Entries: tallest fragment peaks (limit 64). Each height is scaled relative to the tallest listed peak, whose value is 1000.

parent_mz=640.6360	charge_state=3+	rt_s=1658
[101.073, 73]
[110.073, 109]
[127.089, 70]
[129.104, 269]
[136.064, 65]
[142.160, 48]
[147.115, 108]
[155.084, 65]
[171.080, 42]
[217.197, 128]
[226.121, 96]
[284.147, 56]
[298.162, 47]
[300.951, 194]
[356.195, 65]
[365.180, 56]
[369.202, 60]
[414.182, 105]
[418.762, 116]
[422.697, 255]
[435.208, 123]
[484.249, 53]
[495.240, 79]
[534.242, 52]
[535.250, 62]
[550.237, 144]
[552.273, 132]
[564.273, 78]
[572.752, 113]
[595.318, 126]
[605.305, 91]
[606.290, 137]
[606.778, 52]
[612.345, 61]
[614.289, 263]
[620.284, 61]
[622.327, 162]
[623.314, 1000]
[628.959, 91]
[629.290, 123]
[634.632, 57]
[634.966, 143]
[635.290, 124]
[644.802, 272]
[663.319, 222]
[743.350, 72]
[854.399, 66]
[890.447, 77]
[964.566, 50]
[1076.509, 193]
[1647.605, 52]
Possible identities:
1. DNHKHPN[+0.9840]GENIIDC[+57.0215]QK: 0.98
Molecular formula: C78H122N26O29S
Share of listed intensity explained: 46%
Backbone bonds with an ion: 10 of 15
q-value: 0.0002
Observed mass: 1918.886 Da
Explained peaks: 147.115 is y1, 435.208 is y3, 550.237 is y4, 663.319 is y5, 890.447 is y7, 1076.509 is y9, 644.802 is y11²⁺, 495.240 is b4, 365.180 is b6²⁺, 422.697 is b7²⁺, 572.752 is b10²⁺, 629.290 is b11²⁺, 743.350 is b13²⁺, 129.104 is y1-H2O, 614.289 is b5-H2O, 414.182 is b7-NH3²⁺, 620.284 is b11-H2O²⁺, 634.632 is prec-H2O³⁺, 634.966 is prec-NH3³⁺, 101.073 is immonium Q, 110.073 is immonium H

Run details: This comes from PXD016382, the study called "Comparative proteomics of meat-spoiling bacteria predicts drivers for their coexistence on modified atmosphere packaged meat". Digestion enzyme: trypsin. Which instrument and fragmentation? Q Exactive HF-X and HCD.